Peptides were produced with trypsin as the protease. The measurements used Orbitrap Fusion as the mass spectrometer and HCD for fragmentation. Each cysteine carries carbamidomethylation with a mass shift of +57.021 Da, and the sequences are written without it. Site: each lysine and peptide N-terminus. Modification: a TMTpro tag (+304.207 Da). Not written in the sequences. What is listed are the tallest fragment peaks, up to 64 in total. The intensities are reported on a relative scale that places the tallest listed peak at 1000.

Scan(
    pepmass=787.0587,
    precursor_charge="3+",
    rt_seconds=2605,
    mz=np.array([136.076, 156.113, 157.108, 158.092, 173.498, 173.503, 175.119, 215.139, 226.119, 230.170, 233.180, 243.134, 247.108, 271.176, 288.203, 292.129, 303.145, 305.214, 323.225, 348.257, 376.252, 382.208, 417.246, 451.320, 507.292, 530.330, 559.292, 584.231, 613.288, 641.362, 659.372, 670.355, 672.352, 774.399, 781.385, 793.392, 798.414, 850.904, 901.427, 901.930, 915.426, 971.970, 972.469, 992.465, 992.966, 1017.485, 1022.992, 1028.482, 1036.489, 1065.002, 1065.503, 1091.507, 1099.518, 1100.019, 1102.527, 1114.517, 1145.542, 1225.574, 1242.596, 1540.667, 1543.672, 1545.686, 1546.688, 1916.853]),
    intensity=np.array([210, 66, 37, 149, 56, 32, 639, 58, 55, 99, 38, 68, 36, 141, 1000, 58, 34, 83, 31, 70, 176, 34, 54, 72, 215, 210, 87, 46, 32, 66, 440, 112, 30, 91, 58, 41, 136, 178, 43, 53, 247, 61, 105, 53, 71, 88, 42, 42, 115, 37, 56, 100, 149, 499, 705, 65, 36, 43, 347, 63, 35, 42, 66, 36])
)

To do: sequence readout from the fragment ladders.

The neutral mass calculated from the precursor m/z 787.0587 and charge 3+ is 2358.154 Da.

y ions: C-terminus first, starting mass water plus a proton (19.018):
y1 175.119: +156.101 = R
y2 288.203: +113.084 = L/I
y3 417.246: +129.043 = E
y4 530.330: +113.084 = L/I
y5 659.372: +129.042 = E
y6 774.399: +115.027 = D
y8 1017.485: +243.086 = perhaps D + Q, or E + N, or G + W (order unknown)
y9 1145.542: +128.057 = Q
y10 1242.596: +97.054 = P
The last y ion falls 1116.57 short of MH+, which corresponds to residues not identified by this step

b fragments, read from the N-terminus, starting with one proton (1.007):
b1 376.252: +375.245 = A with the terminal +304.21
b2 507.292: +131.040 = M
b3 670.355: +163.063 = Y
b4 798.414: +128.059 = Q

From b 798.414, y 1242.596 and the neutral mass: 319.16 = perhaps R + Y (order unknown)

Reading, N- to C-terminus: AMYQ<gap 319.16>PQ<gap 243.086>DELELR (unresolved stretches are given as masses). Each L may be isoleucine.

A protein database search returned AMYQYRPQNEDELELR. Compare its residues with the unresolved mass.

319.16 = YR (calculated 319.164)
243.086 = NE (calculated 243.086)
Whole peptide: calculated 2358.160 Da, measured 2358.154.

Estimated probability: 99%
Explained peaks:
Imm-Y: 136.076
y1-H2O: 157.108
y1-NH3: 158.092
y1: 175.119
internal-EL-CO: 215.139
internal-PQ: 226.119
internal-EL: 243.134
y2-NH3: 271.176
y2: 288.203
internal-YQ: 292.129
cleaved tag: 305.214
a1: 348.257
b1: 376.252
y3: 417.246
b2: 507.292
y4: 530.330
b6++: 559.292
internal-PQNED: 584.231
y10-NH3++: 613.288
y5-H2O: 641.362
y5: 659.372
b3: 670.355
y6: 774.399
y12++: 781.385
b10++: 793.392
b4: 798.414
b11++: 850.904
b12++: 915.426
b13++: 971.970
b13++ iso1: 972.469
y15++: 992.465
y15++ iso1: 992.966
y8: 1017.485
b14++: 1036.489
y9: 1145.542
y10-NH3: 1225.574
y10: 1242.596